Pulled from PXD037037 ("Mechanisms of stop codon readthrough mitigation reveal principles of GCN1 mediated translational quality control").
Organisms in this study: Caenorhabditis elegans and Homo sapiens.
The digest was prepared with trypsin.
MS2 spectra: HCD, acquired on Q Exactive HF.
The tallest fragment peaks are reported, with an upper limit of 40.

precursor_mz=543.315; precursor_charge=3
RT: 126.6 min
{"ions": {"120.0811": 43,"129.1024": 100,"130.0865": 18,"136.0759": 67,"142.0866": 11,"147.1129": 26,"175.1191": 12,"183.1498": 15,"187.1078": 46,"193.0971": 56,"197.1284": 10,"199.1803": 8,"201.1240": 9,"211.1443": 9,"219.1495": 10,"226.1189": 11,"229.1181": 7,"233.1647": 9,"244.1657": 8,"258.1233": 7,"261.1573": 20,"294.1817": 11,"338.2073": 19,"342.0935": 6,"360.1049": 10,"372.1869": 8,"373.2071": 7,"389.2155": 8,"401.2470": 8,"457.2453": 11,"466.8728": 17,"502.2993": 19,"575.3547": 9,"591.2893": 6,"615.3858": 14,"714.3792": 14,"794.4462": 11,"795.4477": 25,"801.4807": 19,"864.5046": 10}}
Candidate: IKEDDLIK(+58.01)ILQNK - 75%
Neutral mass: 1626.923 Da
Assigned peaks: y1-H2O 129.1024 | y1-NH3 130.0865 | y1 147.1129 | y2 261.1573 | internal EDD-H2O 342.0935 | internal EDD 360.1049 | y3-NH3 372.1869 | y3 389.2155 | y6^2+ 401.2470 | y4 502.2993 | y5 615.3858 | b6 714.3792 | y6 801.4807